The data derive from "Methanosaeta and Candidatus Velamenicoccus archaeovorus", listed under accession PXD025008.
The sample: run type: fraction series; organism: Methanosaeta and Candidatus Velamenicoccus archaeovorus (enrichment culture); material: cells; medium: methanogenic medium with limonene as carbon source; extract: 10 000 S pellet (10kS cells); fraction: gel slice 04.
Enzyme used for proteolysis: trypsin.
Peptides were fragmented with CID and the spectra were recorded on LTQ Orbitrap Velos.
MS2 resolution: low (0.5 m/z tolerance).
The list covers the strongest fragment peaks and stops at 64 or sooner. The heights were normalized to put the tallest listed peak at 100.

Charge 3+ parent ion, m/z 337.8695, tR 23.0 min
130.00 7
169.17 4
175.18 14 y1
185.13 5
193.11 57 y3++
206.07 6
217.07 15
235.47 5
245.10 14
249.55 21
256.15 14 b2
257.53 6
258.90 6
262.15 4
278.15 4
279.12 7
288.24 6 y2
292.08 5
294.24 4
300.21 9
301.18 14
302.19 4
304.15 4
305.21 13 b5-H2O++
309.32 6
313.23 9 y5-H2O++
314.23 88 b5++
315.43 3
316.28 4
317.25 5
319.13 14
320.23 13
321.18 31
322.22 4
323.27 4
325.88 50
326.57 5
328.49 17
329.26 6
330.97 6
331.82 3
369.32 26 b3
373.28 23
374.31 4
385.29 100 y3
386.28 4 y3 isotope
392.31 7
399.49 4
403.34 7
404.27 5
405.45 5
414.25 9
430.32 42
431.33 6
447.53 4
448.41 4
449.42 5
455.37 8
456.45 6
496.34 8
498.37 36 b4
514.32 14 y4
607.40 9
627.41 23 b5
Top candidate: RVLEEPLR - 99%
PTMs: none
Chemical formula: C44H78N14O13
Monoisotopic mass: 1010.5873 Da
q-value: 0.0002
Observed mass: 1010.587 Da